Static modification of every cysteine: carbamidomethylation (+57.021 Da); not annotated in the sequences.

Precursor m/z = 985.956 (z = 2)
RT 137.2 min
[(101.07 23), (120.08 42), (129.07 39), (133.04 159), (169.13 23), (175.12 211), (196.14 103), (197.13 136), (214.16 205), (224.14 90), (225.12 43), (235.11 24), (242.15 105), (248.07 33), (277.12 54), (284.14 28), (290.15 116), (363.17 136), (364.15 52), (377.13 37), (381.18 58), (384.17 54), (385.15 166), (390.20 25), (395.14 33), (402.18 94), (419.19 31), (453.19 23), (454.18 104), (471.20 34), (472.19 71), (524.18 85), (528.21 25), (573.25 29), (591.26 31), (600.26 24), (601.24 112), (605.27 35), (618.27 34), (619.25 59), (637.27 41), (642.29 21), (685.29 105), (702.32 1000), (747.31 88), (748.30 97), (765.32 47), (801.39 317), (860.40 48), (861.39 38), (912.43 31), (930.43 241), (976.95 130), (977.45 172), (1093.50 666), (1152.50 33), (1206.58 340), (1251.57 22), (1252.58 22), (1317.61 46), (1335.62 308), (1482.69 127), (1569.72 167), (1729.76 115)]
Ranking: {"QLCSFEIYEVPWEDR": "fair", "QLCSFEIYEVPWEN(+0.98)R": "speculative"}
Observed mass: 1969.897 Da
Peak assignments, taking the likeliest candidate:
  702.32 y5
  1093.50 y8
  1206.58 y9
  801.39 y6
  1335.62 y10
  930.43 y7
  175.12 y1
  214.16 a2
  977.45 prec-NH3^2+
  1569.72 y12
  385.15 b3-NH3
  133.04 imm C(cam)
  197.13 internal VP
  976.95 prec-H2O^2+
  1482.69 y11
  290.15 y2
  1729.76 y13
  242.15 b2
  685.29 y5-NH3
  748.30 b6-NH3
  402.18 b3
  224.14 b2-H2O
  747.31 b6-H2O
  524.18 internal CSFE
  472.19 b4-NH3
  619.25 b5-NH3
  384.17 b3-H2O
  277.12 internal FE
  364.15 internal SFE
  860.40 b7-H2O
  765.32 b6
  1317.61 y10-H2O
  225.12 b2-NH3
  120.08 imm F
  861.39 b7-NH3
  377.13 internal CSF-H2O
  605.27 y4
  471.20 b4-H2O
  618.27 b5-H2O
  248.07 internal CS
  395.14 internal CSF
  1152.50 b9-H2O
  912.43 y7-H2O
  419.19 y3
  284.14 internal PW
  528.21 internal PWED
  390.20 internal FEI
  235.11 internal SF
  101.07 a1
  169.13 internal VP-CO
  1252.58 b10-H2O isotope
  1251.57 b10-H2O

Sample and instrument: Organism: Homo sapiens. Experimental condition: material: stimulated saliva; extract: LysC and trypsin digest; method: nano-LC C18 reversed phase, Q Exactive HF, top12 DDA HCD. Proteolytic enzyme: trypsin. Precursor fragmentation: HCD.